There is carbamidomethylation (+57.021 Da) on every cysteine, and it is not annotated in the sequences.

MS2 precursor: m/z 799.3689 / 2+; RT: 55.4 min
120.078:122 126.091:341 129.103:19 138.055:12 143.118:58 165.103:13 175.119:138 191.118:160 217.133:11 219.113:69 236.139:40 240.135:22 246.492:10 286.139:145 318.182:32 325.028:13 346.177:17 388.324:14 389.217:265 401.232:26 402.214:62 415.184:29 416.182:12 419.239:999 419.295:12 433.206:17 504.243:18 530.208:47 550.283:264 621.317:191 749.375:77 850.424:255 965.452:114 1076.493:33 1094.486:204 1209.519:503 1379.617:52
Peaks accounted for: y(3) (419.239), y(10) (1209.519), imm K(ac)-NH3 (126.091), b(3) (389.217), y(4) (550.283), y(7) (850.424), y(9) (1094.486), y(5) (621.317), a(2) (191.118), int K(ac)D (286.139), y(1) (175.119), imm F (120.078), y(8) (965.452), y(6) (749.375), b(2) (219.113), y(3)-NH3 (402.214), imm K(ac) (143.118), y(11) (1379.617), int K(ac)DED (530.208), y(9)-H2O (1076.493), int FK(ac) (318.182), int K(ac)DE (415.184), y(3)-H2O (401.232), b(4) (504.243), int FK(ac)D (433.206), b(7)-H2O(2+) (416.182)
Proposed peptide: AFK(ac)DEDTQAMPFR
Estimated probability: 90%
Modified residues: acetylation on K3; Chemical formula: C70H104N18O23S; Monoisotopic mass: 1596.7242 Da; Precursor mass error: -0.6 ppm; Intensity explained: 96%; Cleavages seen: 10 of 12; Species: Gallus gallus

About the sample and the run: The sample comes from Plasmodium falciparum 3D7. Saponin-lysed parasites; YnMyr-labelled proteins clicked to AzTB biotin, neutravidin-enriched, reduced, alkylated, on-bead trypsin digested, StageTip desalted; nanoLC C18 50 cm, Q Exactive DDA HCD, label-free quantification. Digest: trypsin. Spectra were acquired on Q Exactive.